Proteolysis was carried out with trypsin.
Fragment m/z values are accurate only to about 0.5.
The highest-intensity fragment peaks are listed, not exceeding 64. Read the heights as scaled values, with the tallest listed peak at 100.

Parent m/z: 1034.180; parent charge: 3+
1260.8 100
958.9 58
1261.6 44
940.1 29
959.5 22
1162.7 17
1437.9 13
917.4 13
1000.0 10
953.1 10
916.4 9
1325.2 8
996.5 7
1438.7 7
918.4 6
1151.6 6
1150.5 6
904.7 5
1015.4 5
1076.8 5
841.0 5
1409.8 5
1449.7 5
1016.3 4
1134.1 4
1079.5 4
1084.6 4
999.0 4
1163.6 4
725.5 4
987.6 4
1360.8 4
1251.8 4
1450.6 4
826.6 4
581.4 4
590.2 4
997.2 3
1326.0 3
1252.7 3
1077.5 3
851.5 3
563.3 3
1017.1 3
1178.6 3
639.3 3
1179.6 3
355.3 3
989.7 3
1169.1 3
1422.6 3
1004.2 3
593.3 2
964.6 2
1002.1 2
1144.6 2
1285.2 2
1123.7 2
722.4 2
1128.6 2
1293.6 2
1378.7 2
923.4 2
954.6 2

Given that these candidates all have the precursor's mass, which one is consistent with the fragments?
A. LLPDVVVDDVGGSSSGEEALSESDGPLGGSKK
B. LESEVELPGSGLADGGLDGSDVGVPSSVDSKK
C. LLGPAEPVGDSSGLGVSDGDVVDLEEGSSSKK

Result: C, LLGPAEPVGDSSGLGVSDGDVVDLEEGSSSKK. For the b and y ions, the match counts are 6 for A, 2 for B and 23 for C.

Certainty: 99%
Identified fragments: 563.3 (b6-18), 581.4 (b6), 593.3 (y6), 722.4 (y7), 851.5 (y8), 940.1 (y29^3), 953.1 (b21-18^2 or y30-18^3), 958.9 (y30^3), 964.6 (y9), 989.7 (y20^2), 1076.8 (y22^2), 1079.5 (y10), 1123.7 (b12), 1134.1 (y23^2), 1162.7 (y24^2), 1178.6 (y11), 1260.8 (y26^2), 1293.6 (b14), 1325.2 (y27^2), 1360.8 (y28^2), 1437.9 (y30^2)